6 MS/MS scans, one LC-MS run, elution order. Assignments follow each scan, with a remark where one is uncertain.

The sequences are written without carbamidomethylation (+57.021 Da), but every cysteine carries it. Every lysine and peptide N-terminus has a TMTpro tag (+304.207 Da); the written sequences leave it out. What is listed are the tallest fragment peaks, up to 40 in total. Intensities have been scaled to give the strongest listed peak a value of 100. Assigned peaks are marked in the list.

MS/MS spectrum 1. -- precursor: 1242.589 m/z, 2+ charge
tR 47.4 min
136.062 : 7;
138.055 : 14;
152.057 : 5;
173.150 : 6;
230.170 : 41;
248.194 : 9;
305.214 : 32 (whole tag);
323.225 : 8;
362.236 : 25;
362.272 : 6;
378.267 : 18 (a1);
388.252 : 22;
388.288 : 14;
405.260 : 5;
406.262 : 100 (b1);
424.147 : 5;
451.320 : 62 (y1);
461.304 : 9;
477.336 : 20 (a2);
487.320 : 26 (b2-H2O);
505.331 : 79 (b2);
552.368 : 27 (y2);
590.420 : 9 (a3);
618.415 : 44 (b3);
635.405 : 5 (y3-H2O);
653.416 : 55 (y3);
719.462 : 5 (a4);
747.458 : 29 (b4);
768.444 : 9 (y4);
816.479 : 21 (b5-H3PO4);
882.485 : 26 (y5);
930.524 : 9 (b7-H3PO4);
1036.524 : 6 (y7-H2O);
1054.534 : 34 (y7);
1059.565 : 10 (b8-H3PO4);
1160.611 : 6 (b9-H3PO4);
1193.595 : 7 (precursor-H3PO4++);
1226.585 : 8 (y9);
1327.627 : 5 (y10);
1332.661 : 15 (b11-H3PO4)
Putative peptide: TVLES[+79.9663]GGETGDGDNDTTK, 99%
Explained intensity: 79%; Backbone bonds with an ion: 12 of 17

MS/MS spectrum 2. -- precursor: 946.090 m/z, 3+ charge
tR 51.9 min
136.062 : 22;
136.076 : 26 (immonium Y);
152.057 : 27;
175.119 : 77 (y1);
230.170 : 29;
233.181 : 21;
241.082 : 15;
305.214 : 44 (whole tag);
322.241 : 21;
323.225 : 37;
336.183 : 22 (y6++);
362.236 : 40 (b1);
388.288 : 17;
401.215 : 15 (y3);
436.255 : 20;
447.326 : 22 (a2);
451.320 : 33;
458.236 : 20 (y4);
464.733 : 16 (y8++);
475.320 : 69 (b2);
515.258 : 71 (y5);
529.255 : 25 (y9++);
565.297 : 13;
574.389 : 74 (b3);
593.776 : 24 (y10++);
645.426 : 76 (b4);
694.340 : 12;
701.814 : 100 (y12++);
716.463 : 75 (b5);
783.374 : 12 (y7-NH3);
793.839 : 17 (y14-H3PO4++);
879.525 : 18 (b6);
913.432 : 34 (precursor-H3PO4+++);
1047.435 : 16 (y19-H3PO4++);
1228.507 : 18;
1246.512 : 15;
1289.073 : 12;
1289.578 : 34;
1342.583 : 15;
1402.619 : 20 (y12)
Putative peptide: GLVAAYSGES[+79.9663]DSEEEQERGGPER, 70% or GLVAAYS[+79.9663]GESDSEEEQERGGPER, 25%

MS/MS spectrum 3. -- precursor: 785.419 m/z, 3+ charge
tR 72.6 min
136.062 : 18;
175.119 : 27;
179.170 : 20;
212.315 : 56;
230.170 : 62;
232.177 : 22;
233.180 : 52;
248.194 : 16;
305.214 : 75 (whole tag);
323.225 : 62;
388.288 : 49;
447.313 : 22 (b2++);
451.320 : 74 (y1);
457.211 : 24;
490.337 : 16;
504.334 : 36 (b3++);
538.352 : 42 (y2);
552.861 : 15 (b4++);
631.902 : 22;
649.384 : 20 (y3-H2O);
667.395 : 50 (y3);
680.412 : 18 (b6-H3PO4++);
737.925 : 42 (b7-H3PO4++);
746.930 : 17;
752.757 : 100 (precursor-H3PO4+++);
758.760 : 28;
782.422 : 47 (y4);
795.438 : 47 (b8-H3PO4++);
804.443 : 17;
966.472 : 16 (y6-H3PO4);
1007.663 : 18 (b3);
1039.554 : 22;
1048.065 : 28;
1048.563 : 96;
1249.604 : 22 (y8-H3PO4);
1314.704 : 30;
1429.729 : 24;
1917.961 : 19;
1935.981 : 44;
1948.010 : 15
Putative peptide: KRNPWS[+79.9663]DDESK, 99%
Explained intensity: 45%; Backbone bonds with an ion: 7 of 10

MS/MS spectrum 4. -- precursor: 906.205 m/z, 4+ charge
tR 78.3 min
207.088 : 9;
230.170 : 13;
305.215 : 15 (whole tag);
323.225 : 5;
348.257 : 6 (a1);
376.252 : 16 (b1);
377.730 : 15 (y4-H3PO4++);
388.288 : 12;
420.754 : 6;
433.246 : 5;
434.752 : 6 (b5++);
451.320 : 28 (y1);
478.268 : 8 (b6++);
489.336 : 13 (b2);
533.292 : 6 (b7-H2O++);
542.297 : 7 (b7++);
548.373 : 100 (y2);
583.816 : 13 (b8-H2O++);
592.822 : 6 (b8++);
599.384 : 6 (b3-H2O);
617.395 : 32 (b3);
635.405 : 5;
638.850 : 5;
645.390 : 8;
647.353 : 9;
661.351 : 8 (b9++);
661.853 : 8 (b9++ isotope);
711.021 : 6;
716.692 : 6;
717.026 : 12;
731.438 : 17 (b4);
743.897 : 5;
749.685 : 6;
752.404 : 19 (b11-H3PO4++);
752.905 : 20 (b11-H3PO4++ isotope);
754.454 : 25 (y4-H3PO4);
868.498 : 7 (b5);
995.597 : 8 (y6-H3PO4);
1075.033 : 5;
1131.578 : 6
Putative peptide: AIQNHSQTHLS[+79.9663]PTTCQGIAVLQHS[+79.9663]PK, 95%
Explained intensity: 76%; Backbone bonds with an ion: 11 of 25

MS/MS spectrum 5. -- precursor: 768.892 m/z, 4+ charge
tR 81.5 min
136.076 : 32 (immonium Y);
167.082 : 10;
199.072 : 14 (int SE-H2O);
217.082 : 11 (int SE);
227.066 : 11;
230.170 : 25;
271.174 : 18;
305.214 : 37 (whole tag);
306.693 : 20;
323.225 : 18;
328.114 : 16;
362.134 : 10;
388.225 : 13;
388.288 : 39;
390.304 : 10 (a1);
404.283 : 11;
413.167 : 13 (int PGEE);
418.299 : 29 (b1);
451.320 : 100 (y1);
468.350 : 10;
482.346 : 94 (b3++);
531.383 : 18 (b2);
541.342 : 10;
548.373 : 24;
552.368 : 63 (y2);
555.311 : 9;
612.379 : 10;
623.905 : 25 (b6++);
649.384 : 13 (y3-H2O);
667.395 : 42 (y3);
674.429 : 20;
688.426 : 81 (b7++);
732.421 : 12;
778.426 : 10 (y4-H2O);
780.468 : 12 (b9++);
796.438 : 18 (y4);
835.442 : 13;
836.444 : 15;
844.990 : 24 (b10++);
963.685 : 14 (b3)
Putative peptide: LLKPGEEPSEYT[+79.9663]DEEDTK, 60% or LLKPGEEPSEY[+79.9663]TDEEDTK, 35%

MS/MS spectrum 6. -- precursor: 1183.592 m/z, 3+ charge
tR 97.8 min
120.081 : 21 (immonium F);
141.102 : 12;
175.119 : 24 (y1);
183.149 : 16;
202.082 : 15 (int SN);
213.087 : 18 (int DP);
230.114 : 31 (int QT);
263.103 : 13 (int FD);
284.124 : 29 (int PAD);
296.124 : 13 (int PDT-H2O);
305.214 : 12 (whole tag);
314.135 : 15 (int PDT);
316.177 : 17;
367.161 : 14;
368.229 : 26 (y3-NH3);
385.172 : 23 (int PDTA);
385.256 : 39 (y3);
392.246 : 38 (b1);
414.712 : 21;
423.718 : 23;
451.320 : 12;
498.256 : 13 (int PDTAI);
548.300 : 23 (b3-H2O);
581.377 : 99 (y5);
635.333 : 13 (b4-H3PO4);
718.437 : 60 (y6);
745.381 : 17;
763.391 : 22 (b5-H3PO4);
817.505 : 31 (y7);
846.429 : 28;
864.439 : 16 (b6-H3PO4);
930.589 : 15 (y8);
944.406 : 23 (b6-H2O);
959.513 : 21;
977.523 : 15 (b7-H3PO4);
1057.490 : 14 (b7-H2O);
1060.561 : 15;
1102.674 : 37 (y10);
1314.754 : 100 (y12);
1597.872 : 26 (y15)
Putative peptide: SSSS[+79.9663]QTLTQFDSNIAPADPDTAIVHPVPIR, 40% or SSS[+79.9663]SQTLTQFDSNIAPADPDTAIVHPVPIR, 35% or SS[+79.9663]SSQTLTQFDSNIAPADPDTAIVHPVPIR, 10%

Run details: Organism of origin: Mus musculus. The study looks for mechanisms of therapeutic escape in CRLF2-rearranged Ph-like acute lymphoblastic leukemia patient-derived xenografts treated in vivo with the JAK inhibitor ruxolitinib. Leukemia cells harvested at five treatment timepoints from two xenograft models were combined in one TMT16 phosphoproteomics pool. The pool was fractionated, and each run is one fraction. Experimental condition: run type: fraction series; material: leukemia cells from xenograft; health: CRLF2-rearranged Ph-like B-cell acute lymphoblastic leukemia; treatment: ruxolitinib in vivo; extract: TiO2 phosphopeptide enrichment; mixed channels: ruxolitinib 0, 3, 7, 28, 56 days in two xenograft models; fraction: 20. Digestion was done with trypsin. Precursors were fragmented using HCD; instrument: Q Exactive HF.